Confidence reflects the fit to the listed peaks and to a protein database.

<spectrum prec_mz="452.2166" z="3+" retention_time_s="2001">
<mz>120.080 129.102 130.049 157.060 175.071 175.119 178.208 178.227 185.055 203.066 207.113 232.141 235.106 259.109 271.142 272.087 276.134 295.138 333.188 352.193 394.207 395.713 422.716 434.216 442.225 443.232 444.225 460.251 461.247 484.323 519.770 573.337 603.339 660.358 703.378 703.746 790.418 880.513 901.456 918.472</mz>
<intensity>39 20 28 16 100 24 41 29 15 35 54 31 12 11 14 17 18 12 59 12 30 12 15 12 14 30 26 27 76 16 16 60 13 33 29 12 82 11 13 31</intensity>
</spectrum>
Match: DSSFQSK(+114.04)QTGR, confident, 99%
Modified residues: a diglycine remnant of ubiquitin on K7
Calculated mass: 1353.6273 Da
Bond coverage: 8 of 10
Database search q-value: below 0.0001
Protein match: DNA polymerase delta catalytic subunit (POLD1, P28340)
Precursor neutral mass: 1353.628 Da
Order not shown by the fragments: D1-S2, S3-F4
Explained peaks:
y1 +R 175.12
y2 +G 232.14
y3 +T 333.19
y4 +Q 461.25
y5 +K(+114.04) 703.38
y5++ 352.19
y6 +S 790.42
y6++ 395.71
y7 +Q 918.47
b2 +DS 203.07
y4-H2O 443.23
y4-NH3 444.23
y7-NH3 901.46
b2-H2O 185.06
b3-H2O 272.09
a2 175.07
int SF-CO 207.11
int SF 235.11
int FQ 276.13
imm F 120.08

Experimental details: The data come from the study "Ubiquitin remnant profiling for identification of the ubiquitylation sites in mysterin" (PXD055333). Origin (species): Homo sapiens. The sample: strain: HEK293T; material: cells; genotype: mysterin wild type overexpression; extract: K-ε-GG ubiquitin remnant peptide enrichment. Digestion protease: trypsin. These are HCD spectra acquired on Orbitrap Fusion Lumos.